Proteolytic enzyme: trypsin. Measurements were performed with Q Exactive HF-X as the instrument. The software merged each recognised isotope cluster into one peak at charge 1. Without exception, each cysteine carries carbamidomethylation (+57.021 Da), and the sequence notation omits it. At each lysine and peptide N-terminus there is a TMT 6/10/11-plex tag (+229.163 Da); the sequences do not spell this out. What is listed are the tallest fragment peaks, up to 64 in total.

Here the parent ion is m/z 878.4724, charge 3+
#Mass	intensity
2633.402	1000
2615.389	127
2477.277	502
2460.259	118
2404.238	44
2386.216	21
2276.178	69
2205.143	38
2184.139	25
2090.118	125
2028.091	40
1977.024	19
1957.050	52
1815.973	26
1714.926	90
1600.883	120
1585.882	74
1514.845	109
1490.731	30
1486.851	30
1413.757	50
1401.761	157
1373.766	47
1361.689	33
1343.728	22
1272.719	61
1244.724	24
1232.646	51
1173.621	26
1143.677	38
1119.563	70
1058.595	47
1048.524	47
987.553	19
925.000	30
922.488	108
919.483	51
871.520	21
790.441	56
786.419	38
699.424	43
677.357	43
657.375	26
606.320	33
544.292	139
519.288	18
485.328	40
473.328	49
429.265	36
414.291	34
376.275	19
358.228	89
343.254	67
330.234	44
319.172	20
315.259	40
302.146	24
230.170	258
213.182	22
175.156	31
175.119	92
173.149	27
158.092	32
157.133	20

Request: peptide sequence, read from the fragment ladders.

The precursor, m/z 878.4724 with charge state 3+, has neutral mass 2632.395 Da.

y ions read from the C-terminal end; the starting point is water plus a proton (19.018):
y1 175.119: +156.101 = R
y3 319.172: +144.053 = a gap consistent with G + S
y5 519.288: +200.116 = a gap consistent with L/I + S, or T + V
y6 606.320: +87.032 = S
y7 677.357: +71.037 = A
y8 790.441: +113.084 = L/I
y9 919.483: +129.042 = E
y10 1048.524: +129.041 = E
y11 1119.563: +71.039 = A
y12 1232.646: +113.083 = L/I
y13 1361.689: +129.043 = E
y14 1490.731: +129.042 = E
y16 1977.024: +486.293 = a gap consistent with E + K(+229.16)
y17 2090.118: +113.094 = L/I
y18 2205.143: +115.025 = D
y19 2276.178: +71.035 = A
Step from the last y ion to MH+: 357.22 = Q with the terminal +229.16

Reading from the N-terminal end, the b series starts at a proton (1.007):
b1 358.228: +357.221 = Q with the terminal +229.16
b2 429.265: +71.037 = A
b3 544.292: +115.027 = D
b4 657.375: +113.083 = L/I
b5 786.419: +129.044 = E
b6 1143.677: +357.258 = K(+229.16)
b7 1272.719: +129.042 = E
b8 1401.761: +129.042 = E
b9 1514.845: +113.084 = L/I
b10 1585.882: +71.037 = A
b11 1714.926: +129.044 = E
b13 1957.050: +242.124 = a gap consistent with E + L/I
b14 2028.091: +71.041 = A

These singly charged ions give only part of the sequence: QADLEKEELAEELAS[200.116 Da][144.053 Da]R. Read L as L or I.

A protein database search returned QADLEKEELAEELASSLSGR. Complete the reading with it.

200.116: SL, 200.116 by calculation
144.053: SG, 144.053 by calculation
The peptide's calculated mass is 2632.396 Da.

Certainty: 99%
Ions assigned: y1 at 175.119, y3 at 319.172, y5 at 519.288, y6 at 606.320, y7 at 677.357, y8 at 790.441, y9 at 919.483, y10 at 1048.524, y11 at 1119.563, y12 at 1232.646, y13 at 1361.689, y14 at 1490.731, y16 at 1977.024, y17 at 2090.118, y18 at 2205.143, y19 at 2276.178, b1 at 358.228, b2 at 429.265, b3 at 544.292, b4 at 657.375, b5 at 786.419, b6 at 1143.677, b7 at 1272.719, b8 at 1401.761, b9 at 1514.845, b10 at 1585.882, b11 at 1714.926, b12^2 at 922.488, b13 at 1957.050, b14 at 2028.091, y1-NH3 at 158.092, y3-NH3 at 302.146, b16-H2O at 2184.139, a1 at 330.234, a7 at 1244.724, a8 at 1373.766, a9 at 1486.851, prec at 2633.402, intact tag at 230.170